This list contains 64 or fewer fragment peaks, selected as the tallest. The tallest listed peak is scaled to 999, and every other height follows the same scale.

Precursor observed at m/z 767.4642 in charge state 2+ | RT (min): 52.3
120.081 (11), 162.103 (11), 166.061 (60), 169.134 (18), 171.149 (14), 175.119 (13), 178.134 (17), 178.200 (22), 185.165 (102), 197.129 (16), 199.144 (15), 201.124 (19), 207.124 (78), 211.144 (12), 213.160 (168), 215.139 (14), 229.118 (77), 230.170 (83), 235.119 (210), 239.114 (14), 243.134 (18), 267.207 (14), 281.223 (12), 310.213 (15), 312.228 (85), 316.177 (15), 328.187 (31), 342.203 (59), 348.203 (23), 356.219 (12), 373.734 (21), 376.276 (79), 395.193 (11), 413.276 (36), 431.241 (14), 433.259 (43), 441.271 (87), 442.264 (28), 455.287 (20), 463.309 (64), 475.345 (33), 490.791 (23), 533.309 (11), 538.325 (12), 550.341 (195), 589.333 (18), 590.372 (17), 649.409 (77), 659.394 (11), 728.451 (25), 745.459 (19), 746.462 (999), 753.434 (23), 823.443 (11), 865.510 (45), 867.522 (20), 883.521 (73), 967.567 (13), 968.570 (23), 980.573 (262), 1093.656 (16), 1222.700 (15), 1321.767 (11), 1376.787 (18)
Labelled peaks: 376.276 (y1), 463.309 (y2), 550.341 (y3), 649.409 (y4), 746.462 (y5), 883.521 (y6), 442.264 (y6++), 980.573 (y7), 490.791 (y7++), 1093.656 (y8), 1222.700 (y9), 1321.767 (y10), 213.160 (b2), 312.228 (b3), 441.271 (b4), 533.309 (y3-NH3), 728.451 (y5-H2O), 865.510 (y6-H2O), 433.259 (y6-H2O++), 538.325 (y8-H2O++), 185.165 (a2), 413.276 (a4), 169.134 (int. PV-CO), 171.149 (int. VV-CO), 197.129 (int. PV), 199.144 (int. VV), 201.124 (int. VE-CO), 207.124 (int. PH-CO), 211.144 (int. LP), 215.139 (int. EL-CO), 229.118 (int. VE), 235.119 (int. PH), 243.134 (int. EL), 328.187 (int. VVE), 342.203 (int. VEL), 348.203 (int. LPH), 431.241 (int. PHPV), 230.170 (whole tag)
Proposed peptides:
- LVVELPHPVSSK[TMT6plex]: 99%
Calculated mass: 1532.9129 Da
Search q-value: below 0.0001
Protein: Prostaglandin reductase-3 (Ptgr3, Q8BGC4)
Residues: 365-376
Species: Mus musculus
Residues whose order the peaks leave open: L1-V2

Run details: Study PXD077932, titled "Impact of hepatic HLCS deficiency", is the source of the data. The sample material stems from Mus musculus. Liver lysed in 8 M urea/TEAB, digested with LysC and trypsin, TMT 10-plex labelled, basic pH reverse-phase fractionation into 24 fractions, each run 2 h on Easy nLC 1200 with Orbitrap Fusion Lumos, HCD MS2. Experimental condition: run type: fraction series; material: liver; genotype: Hlcs floxed; time: 24 h fasted; tmt mix: eGFP-injected control and iCre-injected Hlcs liver knockout; fraction: 3. Enzyme used for proteolysis: trypsin. Instrument: Orbitrap Fusion Lumos (fragmentation by HCD).